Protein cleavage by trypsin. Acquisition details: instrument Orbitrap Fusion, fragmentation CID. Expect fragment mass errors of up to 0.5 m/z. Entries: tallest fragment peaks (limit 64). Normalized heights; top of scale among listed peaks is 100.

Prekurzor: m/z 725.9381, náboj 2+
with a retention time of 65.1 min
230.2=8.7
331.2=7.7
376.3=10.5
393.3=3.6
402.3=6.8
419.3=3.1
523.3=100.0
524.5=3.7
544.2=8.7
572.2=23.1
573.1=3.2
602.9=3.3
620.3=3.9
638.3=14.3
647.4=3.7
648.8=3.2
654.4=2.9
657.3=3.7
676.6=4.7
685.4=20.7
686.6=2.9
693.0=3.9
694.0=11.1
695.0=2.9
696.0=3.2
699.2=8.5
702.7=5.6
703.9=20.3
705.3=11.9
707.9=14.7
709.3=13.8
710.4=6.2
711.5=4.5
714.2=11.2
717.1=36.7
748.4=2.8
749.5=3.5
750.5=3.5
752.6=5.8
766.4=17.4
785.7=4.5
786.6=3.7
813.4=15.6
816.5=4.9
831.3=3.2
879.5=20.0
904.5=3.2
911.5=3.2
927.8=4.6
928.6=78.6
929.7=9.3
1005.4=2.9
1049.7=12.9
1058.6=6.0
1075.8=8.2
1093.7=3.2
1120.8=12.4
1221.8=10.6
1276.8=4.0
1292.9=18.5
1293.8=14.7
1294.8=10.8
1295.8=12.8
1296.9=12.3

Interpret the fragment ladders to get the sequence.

A neutral mass of 1449.862 Da follows from the precursor at m/z 725.9381 with charge 2+.

Take water plus a proton (19.018) as the start and read the y series from the C-terminus:
y1 376.3: +357.3 = K(+229.16)
y2 523.3: +147.0 = F
y3 638.3: +115.0 = D
y4 766.4: +128.1 = Q
y5 879.5: +113.1 = L/I
y 1049.7: +170.2 = a gap, perhaps A + V, or G + L/I
y 1120.8: +71.1 = A
Intact peptide (MH+) less the final y ion: 330.1 = T with the terminal +229.16

We read the b series from the N-terminus, starting from a proton (1.007):
b1 331.2: +330.2 = T with the terminal +229.16
b2 402.3: +71.1 = A
b 572.2: +169.9 = a gap, perhaps A + V, or G + L/I
b 685.4: +113.2 = L/I
b 813.4: +128.0 = Q
b 928.6: +115.2 = D
Last b ion to MH+ minus water: 504.3 = a gap, perhaps F + K(+229.16), or K(+229.16) + M(+15.99)

Together the steps give (+229.16)-TA[169.9 Da]LQDFK(+229.16), with each open stretch written as its mass. L stands for leucine or isoleucine, which have the same mass.

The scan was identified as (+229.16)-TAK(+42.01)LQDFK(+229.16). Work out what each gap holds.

169.9 = K(+42.01) (calculated 170.106)
Whole peptide: calculated 1449.860 Da, measured 1449.862.

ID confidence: firm, 99%
Ion assignments: 331.2 -> b_1, 376.3 -> y_1, 402.3 -> b_2, 523.3 -> y_2, 524.5 -> y_2 13C, 544.2 -> a_3, 572.2 -> b_3, 573.1 -> b_3 13C, 620.3 -> y_3-H2O, 638.3 -> y_3, 685.4 -> b_4, 717.1 -> parent-H2O++, 748.4 -> y_4-H2O, 749.5 -> y_4-NH3, 766.4 -> y_4, 813.4 -> b_5, 879.5 -> y_5, 911.5 -> b_6-NH3, 928.6 -> b_6, 929.7 -> b_6 13C, 1049.7 -> y_6, 1058.6 -> b_7-NH3, 1120.8 -> y_7